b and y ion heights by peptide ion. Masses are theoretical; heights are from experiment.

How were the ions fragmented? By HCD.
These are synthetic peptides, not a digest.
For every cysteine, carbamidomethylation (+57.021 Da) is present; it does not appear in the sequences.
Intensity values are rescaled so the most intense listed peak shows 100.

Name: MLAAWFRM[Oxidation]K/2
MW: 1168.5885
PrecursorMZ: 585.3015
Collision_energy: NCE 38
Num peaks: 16
147.113 17 y1
245.132 100 b2
316.169 64 b3
387.206 6 b4
392.202 19 y5^2
427.721 18 y6^2
450.249 11 y3
463.239 14 y7^2
519.781 6 y8^2
573.285 4 b5
597.318 35 y4
783.397 46 y5
854.434 47 y6
876.455 5 b7
925.471 70 y7
1038.555 13 y8

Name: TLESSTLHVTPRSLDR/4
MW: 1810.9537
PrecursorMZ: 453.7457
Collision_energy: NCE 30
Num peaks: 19
175.119 43 y1
215.139 45 b2
344.182 2 b3
360.868 27 y9^3
372.212 11 y6^2
398.563 6 y10^3
422.735 27 y7^2
432.246 6 y11^3
461.256 20 y12^3
472.270 57 y8^2
490.262 50 y4
490.267 50 y13^3
533.281 22 y14^3
540.799 100 y9^2
597.341 41 y10^2
647.865 33 y11^2
691.381 47 y12^2
734.897 55 y13^2
799.418 9 y14^2

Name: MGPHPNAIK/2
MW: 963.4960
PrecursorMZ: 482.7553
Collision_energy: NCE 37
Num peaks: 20
147.113 62 y1
189.069 8 b2
260.197 12 y2
286.122 12 b3
317.642 6 b6^2
331.234 9 y3
340.198 21 y6^2
353.160 4 b7^2
388.724 12 y7^2
417.235 16 y8^2
423.181 31 b4
445.277 10 y4
520.234 2 b5
542.330 100 y5
634.277 21 b6
679.389 13 y6
705.314 67 b7
776.441 5 y7
818.398 9 b8
833.463 16 y8